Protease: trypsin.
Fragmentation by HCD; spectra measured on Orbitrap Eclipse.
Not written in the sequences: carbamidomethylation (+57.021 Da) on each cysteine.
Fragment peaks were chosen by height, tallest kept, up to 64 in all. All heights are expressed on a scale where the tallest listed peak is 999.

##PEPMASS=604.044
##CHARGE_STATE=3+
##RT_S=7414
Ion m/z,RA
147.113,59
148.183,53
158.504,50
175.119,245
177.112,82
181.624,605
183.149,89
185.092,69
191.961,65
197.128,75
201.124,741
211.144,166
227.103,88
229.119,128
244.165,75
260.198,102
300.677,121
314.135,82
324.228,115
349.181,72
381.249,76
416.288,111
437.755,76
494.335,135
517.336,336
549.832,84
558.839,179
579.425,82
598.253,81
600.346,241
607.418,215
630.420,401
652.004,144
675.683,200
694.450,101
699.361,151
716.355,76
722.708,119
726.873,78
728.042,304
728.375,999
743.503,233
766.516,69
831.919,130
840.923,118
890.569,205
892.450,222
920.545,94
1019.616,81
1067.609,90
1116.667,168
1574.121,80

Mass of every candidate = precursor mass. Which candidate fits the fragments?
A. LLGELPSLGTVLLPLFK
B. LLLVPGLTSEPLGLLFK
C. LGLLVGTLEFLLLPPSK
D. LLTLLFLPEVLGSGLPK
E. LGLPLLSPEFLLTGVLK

E

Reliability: firm, 99%
Peak annotations: 147.113 (y1), 260.198 (y2), 416.288 (y4), 517.336 (y5), 630.420 (y6), 743.503 (y7), 890.569 (y8), 1019.616 (y9), 1116.667 (y10), 558.839 (y10^2), 381.249 (b4), 494.335 (b5), 607.418 (b6), 694.450 (b7), 920.545 (b9), 1067.609 (b10), 549.832 (y10-18^2), 579.425 (a6), 314.135 (internal SPE), 324.228 (internal LPL)